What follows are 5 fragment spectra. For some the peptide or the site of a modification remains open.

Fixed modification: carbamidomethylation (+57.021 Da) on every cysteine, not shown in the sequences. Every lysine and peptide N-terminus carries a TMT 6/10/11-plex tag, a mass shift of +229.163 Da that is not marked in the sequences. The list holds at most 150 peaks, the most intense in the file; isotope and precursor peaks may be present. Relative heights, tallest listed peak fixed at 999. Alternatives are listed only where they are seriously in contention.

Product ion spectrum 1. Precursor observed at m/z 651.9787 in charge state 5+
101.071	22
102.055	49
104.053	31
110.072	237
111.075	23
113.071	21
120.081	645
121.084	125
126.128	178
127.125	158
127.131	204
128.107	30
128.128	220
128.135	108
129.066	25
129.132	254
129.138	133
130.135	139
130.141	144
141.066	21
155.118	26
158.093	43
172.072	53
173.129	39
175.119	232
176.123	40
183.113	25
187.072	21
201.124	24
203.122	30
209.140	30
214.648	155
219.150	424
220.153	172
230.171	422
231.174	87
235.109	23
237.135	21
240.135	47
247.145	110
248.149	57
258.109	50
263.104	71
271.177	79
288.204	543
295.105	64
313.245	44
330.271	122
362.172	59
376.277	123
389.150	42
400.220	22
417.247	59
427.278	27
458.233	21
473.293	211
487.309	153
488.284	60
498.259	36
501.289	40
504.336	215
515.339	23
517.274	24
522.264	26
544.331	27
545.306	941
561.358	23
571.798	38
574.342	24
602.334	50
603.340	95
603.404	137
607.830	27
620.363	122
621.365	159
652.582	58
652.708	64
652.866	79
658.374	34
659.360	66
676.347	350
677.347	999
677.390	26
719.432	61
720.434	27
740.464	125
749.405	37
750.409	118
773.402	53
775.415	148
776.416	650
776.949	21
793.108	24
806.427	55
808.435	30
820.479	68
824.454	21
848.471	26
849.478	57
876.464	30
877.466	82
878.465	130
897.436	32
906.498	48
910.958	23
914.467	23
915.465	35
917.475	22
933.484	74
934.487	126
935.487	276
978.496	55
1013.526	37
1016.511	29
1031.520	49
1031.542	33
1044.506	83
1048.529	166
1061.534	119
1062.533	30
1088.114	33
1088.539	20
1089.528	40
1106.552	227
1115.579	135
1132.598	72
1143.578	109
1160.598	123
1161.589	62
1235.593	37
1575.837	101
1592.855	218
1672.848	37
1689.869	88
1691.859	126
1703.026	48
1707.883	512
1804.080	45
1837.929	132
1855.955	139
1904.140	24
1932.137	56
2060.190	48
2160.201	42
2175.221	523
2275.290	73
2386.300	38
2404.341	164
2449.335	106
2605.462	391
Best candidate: KVNQKIGSCTQQDVELHVQK
ID confidence: high, 90%
Matched intensity: 23% | Backbone bonds with an ion: 10 of 19 | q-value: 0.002 | Protein's organism: Homo sapiens
Peak labels: y1 = 376.277; y2 = 504.336; y3 = 603.404; y4 = 740.464; y5++ = 427.278; b9 = 1703.026; b10 = 1804.080; b11 = 1932.137; b12 = 2060.190; b13 = 2175.221; b13++ = 1088.114; y2-NH3 = 487.309; b15-NH3 = 2386.300; a11 = 1904.140; Imm-Q = 101.071; Imm-E = 102.055; Imm-H = 110.072; cleaved tag = 230.171; tag reporter = 126.128; tag reporter = 127.125; tag reporter = 127.131; tag reporter = 128.128; tag reporter = 128.135; tag reporter = 129.132; tag reporter = 129.138; tag reporter = 130.135; tag reporter = 130.141; Imm-H iso1 = 111.075; cleaved tag iso1 = 231.174

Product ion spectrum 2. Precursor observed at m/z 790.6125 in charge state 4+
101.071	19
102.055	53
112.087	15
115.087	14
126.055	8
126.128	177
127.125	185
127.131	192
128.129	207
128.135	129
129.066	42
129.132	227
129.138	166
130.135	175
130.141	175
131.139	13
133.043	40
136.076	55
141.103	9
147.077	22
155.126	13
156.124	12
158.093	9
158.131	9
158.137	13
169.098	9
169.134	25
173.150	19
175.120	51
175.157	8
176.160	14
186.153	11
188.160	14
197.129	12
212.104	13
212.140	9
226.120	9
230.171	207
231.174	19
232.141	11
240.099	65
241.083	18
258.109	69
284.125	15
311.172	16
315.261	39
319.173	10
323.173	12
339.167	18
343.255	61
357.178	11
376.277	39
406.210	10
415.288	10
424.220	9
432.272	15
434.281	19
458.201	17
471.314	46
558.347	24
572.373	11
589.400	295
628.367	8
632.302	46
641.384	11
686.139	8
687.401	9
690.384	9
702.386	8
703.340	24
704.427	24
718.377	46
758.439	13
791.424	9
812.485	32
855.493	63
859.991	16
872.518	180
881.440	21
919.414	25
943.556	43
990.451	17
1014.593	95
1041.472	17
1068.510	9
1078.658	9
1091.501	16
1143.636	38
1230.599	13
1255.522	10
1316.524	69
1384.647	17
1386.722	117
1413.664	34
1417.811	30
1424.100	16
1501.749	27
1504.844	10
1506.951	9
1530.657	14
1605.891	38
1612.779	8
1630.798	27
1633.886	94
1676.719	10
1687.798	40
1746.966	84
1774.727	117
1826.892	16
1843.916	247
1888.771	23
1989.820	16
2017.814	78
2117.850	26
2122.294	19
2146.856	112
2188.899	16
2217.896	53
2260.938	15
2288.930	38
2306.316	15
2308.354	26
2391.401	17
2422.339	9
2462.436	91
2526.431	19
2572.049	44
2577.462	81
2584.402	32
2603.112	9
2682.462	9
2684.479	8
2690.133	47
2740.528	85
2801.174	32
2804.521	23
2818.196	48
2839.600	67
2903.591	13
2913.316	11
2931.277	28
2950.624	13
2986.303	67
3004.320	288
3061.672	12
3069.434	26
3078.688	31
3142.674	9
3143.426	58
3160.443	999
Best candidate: LQSCYCCDGREDGGEEAAPADKGR
ID confidence: very high, 99%
Matched intensity: 48% | Backbone bonds with an ion: 18 of 23 | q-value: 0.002 | Protein's organism: Homo sapiens
Peak labels: y1 = 175.120; y2 = 232.141; y3 = 589.400; y4 = 704.427; y6 = 872.518; y7 = 943.556; y8 = 1014.593; y9 = 1143.636; y12 = 1386.722; y13 = 1501.749; y14 = 1630.798; y16 = 1843.916; b1 = 343.255; b2 = 471.314; b3 = 558.347; b4 = 718.377; b5 = 881.440; b6 = 1041.472; b8 = 1316.524; y1-NH3 = 158.093; y3-NH3 = 572.373; y4-NH3 = 687.401; y5-NH3 = 758.439; y6-NH3 = 855.493; y14-H2O = 1612.779; y16-NH3 = 1826.892; a1 = 315.261; a4 = 690.384; PAD internal = 284.125; AAPA internal = 311.172; DGRE internal = 458.201; PADK internal = 641.384; Imm-Q = 101.071; Imm-E = 102.055; Imm-R-NH3 = 112.087; Imm-C(cam) = 133.043; Imm-Y = 136.076; cleaved tag = 230.171; tag reporter = 126.128; tag reporter = 127.125; tag reporter = 127.131; tag reporter = 128.129; tag reporter = 128.135; tag reporter = 129.132; tag reporter = 129.138; tag reporter = 130.135; tag reporter = 130.141; tag reporter = 131.139; cleaved tag iso1 = 231.174

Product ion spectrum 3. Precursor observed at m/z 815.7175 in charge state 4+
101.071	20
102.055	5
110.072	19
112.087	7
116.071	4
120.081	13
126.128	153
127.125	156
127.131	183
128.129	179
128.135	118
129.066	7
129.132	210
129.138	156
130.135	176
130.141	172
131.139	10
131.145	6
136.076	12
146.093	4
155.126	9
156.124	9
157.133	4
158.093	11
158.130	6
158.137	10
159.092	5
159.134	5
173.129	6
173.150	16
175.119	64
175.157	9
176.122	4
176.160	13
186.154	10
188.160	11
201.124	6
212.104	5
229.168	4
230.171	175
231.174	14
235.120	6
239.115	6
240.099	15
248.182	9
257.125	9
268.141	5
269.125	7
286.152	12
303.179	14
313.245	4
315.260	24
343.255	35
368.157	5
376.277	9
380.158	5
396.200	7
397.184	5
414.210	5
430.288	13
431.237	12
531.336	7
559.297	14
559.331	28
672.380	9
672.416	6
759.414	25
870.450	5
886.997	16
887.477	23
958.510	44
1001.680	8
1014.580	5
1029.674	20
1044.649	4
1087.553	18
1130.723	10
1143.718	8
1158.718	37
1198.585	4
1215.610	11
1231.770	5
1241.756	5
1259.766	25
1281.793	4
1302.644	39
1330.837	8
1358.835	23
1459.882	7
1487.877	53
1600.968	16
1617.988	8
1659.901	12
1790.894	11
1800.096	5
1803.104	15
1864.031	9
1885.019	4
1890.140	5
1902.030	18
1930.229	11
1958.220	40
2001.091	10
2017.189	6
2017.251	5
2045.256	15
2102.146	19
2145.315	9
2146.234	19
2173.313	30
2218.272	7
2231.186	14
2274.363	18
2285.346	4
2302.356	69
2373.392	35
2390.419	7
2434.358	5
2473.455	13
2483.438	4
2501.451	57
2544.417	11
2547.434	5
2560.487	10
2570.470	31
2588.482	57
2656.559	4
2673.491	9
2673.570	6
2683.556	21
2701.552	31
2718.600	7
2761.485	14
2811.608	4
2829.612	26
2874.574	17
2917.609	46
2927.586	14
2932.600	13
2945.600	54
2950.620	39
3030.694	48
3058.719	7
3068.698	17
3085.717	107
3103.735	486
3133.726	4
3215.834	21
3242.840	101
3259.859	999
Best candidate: LSELKETVELKSQEAQSLQQQR
ID confidence: very high, 99%
Matched intensity: 75% | Backbone bonds with an ion: 21 of 21 | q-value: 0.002 | Protein's organism: Homo sapiens
Peak labels: y1 = 175.119; y2 = 303.179; y3 = 431.237; y4 = 559.297; y5 = 672.380; y6 = 759.414; y7 = 887.477; y8 = 958.510; y9 = 1087.553; y10 = 1215.610; y11 = 1302.644; y12 = 1659.901; y13++ = 886.997; y14 = 1902.030; y15 = 2001.091; y16 = 2102.146; y17 = 2231.186; y21 = 2917.609; b1 = 343.255; b2 = 430.288; b3 = 559.331; b4 = 672.416; b5 = 1029.674; b6 = 1158.718; b7 = 1259.766; b8 = 1358.835; b9 = 1487.877; b10 = 1600.968; b11 = 1958.220; b12 = 2045.256; b13 = 2173.313; b14 = 2302.356; b15 = 2373.392; b16 = 2501.451; b17 = 2588.482; b18 = 2701.552; b19 = 2829.612; y1-NH3 = 158.093; y2-NH3 = 286.152; y3-NH3 = 414.210; y7-NH3 = 870.450; y10-NH3 = 1198.585; y14-NH3 = 1885.019; b7-H2O = 1241.756; b14-NH3 = 2285.346; b16-H2O = 2483.438; b17-H2O = 2570.470; b18-H2O = 2683.556; b19-H2O = 2811.608; b21-NH3 = 3068.698; a1 = 315.260; a3 = 531.336; a5 = 1001.680; a6 = 1130.723; a7 = 1231.770; a8 = 1330.837; a9 = 1459.882; a11 = 1930.229; a12 = 2017.251; a13 = 2145.315; a14 = 2274.363; a16 = 2473.455; a17 = 2560.487; a18 = 2673.570; parent = 3259.859; Imm-Q = 101.071; Imm-E = 102.055; Imm-R-NH3 = 112.087; cleaved tag = 230.171; tag reporter = 126.128; tag reporter = 127.125; tag reporter = 127.131; tag reporter = 128.129; tag reporter = 128.135; tag reporter = 129.132; tag reporter = 129.138; tag reporter = 130.135; tag reporter = 130.141; tag reporter = 131.139; tag reporter = 131.145; y1 iso1 = 176.122; cleaved tag iso1 = 231.174

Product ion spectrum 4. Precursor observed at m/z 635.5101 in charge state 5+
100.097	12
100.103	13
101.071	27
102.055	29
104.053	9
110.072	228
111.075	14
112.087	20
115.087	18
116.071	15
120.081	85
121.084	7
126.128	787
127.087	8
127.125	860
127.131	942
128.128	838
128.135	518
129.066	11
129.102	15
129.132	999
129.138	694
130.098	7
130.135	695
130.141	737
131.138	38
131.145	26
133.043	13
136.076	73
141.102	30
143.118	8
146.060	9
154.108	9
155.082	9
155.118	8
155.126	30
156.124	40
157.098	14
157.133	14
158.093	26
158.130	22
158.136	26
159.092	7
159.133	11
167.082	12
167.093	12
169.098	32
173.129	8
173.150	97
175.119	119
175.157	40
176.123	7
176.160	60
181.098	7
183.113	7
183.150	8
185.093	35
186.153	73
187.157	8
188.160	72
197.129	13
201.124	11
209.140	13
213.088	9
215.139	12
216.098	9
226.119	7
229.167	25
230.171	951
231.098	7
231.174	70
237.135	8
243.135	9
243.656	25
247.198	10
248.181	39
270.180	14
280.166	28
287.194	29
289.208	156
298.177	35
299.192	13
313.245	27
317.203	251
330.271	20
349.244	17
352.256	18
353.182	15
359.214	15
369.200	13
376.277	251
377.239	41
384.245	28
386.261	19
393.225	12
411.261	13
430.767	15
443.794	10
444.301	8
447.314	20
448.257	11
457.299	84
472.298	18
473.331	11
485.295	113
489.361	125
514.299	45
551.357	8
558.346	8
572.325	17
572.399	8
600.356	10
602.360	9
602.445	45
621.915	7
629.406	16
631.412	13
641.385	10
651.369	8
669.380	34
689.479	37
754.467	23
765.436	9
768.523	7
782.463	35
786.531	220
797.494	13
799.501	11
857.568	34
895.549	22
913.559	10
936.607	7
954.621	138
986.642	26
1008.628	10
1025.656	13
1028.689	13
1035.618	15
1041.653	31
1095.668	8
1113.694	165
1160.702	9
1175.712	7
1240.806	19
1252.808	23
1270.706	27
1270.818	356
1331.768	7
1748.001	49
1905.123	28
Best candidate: not identified

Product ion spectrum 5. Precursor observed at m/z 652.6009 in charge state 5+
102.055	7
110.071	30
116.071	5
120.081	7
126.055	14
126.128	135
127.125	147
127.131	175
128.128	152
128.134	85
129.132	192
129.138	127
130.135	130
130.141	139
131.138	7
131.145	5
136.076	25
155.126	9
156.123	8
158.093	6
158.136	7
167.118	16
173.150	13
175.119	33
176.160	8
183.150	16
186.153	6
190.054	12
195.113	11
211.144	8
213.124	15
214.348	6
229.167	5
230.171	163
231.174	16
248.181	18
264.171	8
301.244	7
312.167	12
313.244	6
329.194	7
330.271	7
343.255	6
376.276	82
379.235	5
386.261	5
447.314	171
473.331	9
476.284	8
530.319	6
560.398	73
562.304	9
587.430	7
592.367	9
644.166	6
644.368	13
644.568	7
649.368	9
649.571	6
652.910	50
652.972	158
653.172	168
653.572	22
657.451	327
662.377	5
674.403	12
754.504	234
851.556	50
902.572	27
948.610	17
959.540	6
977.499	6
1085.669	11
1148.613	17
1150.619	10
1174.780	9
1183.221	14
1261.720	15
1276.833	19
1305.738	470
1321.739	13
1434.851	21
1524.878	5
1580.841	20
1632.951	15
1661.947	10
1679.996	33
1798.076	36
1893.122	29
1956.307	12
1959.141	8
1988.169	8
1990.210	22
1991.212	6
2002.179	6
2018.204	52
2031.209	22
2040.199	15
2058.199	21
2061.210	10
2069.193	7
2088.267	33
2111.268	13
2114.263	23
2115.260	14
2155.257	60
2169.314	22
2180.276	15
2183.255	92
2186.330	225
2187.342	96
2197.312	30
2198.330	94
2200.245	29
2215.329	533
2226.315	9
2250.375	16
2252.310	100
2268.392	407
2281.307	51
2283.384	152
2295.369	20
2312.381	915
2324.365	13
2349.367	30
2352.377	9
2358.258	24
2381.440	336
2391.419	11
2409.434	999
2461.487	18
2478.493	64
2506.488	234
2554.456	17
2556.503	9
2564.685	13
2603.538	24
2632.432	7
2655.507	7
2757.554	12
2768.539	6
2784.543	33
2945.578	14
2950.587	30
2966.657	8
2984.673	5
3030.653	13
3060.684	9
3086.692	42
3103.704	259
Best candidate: SSGTVYPKRPEKPVPPPPPIAK
ID confidence: high, 90%
Matched intensity: 28% | Backbone bonds with an ion: 10 of 21 | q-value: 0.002 | Protein's organism: Homo sapiens
Peak labels: y1 = 376.276; y2 = 447.314; y3 = 560.398; y4 = 657.451; y5 = 754.504; y6 = 851.556; y7 = 948.610; b4 = 562.304; b9 = 1434.851; b12 = 2018.204; b8-NH3 = 1261.720; b14-NH3 = 2197.312; b16-NH3 = 2391.419; a12 = 1990.210; Imm-E = 102.055; Imm-Y = 136.076; cleaved tag = 230.171; tag reporter = 126.128; tag reporter = 127.125; tag reporter = 127.131; tag reporter = 128.128; tag reporter = 128.134; tag reporter = 129.132; tag reporter = 129.138; tag reporter = 130.135; tag reporter = 130.141; tag reporter = 131.138; tag reporter = 131.145; cleaved tag iso1 = 231.174; a12 iso1 = 1991.212

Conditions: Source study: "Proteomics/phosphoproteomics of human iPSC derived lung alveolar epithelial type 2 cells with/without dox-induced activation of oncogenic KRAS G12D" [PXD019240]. Sample origin: Homo sapiens. Proteins were proteolysed with trypsin. Acquired on Q Exactive HF-X. Fragments with a clear isotope pattern were recalculated as singly charged ions.